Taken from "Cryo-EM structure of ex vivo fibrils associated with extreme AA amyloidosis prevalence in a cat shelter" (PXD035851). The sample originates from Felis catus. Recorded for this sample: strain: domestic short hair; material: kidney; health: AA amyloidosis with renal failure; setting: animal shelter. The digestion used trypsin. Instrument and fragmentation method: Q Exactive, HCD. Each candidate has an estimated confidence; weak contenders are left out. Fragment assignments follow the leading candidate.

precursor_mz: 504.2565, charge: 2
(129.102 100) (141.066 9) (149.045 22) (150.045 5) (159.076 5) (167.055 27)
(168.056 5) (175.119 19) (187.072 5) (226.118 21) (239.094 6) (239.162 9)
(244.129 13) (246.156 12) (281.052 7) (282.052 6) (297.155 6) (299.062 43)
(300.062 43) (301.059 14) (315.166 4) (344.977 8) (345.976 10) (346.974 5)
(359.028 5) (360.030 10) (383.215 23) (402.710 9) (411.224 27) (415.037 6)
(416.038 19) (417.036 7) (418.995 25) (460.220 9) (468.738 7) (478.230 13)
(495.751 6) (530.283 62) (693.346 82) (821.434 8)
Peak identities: y1 at 175.119, y2 at 246.156, y3 at 383.215, y4 at 530.283, y5 at 693.346, y6 at 821.434, y6²⁺ at 411.224, y7²⁺ at 468.738, b2 at 187.072, b3 at 315.166, b4 at 478.230, y6-NH3²⁺ at 402.710, b3-H2O at 297.155, b4-H2O at 460.220, a2 at 159.076, int(DK) at 244.129
Putative IDs:
  ADKYFHAR | almost certain
Modifications: none; Molecular formula: C46H66N14O12; Monoisotopic mass: 1006.4985 Da; Mass error: -0.0 ppm; Stretches of unproven order: none